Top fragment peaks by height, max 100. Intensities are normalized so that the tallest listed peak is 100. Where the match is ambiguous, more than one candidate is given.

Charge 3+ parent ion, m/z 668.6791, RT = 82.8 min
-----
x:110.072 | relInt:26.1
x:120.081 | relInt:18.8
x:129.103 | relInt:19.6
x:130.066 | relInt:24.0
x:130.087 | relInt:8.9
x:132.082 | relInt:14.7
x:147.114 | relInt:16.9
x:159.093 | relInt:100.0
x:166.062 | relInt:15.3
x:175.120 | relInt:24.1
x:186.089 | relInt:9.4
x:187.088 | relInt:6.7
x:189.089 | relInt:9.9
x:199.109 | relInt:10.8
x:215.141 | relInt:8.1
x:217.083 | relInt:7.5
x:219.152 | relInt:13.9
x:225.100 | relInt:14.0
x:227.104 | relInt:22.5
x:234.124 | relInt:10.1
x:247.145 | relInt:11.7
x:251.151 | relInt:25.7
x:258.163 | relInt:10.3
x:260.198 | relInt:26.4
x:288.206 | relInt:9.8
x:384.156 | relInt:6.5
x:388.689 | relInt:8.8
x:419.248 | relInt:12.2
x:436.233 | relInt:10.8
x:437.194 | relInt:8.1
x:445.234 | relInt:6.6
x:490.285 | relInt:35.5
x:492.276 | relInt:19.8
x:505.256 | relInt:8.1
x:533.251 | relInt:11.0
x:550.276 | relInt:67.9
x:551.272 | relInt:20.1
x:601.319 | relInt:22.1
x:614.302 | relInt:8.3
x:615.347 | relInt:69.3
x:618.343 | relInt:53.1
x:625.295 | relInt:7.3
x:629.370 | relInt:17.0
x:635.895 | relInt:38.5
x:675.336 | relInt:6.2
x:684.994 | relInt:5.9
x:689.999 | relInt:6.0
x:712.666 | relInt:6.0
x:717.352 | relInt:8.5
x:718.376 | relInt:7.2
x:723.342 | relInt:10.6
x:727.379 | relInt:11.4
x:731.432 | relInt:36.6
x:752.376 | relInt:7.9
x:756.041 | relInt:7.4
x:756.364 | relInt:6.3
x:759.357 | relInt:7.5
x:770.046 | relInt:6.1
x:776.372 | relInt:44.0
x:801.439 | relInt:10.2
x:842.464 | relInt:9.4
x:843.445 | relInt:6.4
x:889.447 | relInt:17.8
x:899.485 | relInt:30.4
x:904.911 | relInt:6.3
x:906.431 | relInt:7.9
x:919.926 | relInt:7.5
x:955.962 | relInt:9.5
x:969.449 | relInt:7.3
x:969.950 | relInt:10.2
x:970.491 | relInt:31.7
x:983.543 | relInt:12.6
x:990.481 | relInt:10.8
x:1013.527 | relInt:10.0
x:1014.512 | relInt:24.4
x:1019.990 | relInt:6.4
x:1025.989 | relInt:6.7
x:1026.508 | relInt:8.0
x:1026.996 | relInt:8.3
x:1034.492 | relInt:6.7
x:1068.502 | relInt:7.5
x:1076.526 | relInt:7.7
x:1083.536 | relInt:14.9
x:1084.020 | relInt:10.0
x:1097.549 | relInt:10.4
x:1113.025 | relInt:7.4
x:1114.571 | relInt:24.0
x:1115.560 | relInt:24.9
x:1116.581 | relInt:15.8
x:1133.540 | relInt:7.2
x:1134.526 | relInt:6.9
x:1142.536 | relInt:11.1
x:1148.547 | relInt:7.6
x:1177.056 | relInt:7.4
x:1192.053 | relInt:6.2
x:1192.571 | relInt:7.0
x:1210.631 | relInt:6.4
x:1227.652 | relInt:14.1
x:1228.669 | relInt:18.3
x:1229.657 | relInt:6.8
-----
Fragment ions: 175.120 y1 +R; 288.206 y2 +L; 419.248 y3 +M; 490.285 y4 +A; 618.343 y5 +Q; 731.432 y6 +I; 842.464 y7 +Q[-17.0265]; 899.485 y8 +G; 1014.512 y9 +D; 1115.560 y10 +T; 251.151 b2 +IH; 436.233 b4 +NA; 550.276 b5 +N; 776.372 b7 +PE; 388.689 b7++; 889.447 b8 +L; 445.234 b8++; 601.319 y5-NH3; 1097.549 y10-H2O; 1210.631 y11-H2O; 533.251 b5-NH3; 759.357 b7-NH3; 437.194 int(HNAN); 110.072 Imm-H
Interpretation: IHNANPELTDGQ[-17.0265]IQAMLR
Chance of being right: 40%
Measured neutral mass: 2003.015 Da

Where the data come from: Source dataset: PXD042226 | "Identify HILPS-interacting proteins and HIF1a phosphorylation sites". Source organism: Homo sapiens. The sample: material: RNA pull-down eluate; treatment: bait: biotinylated antisense HILPS RNA (control). Cleaved with trypsin. How were the spectra acquired? On Q Exactive, using HCD.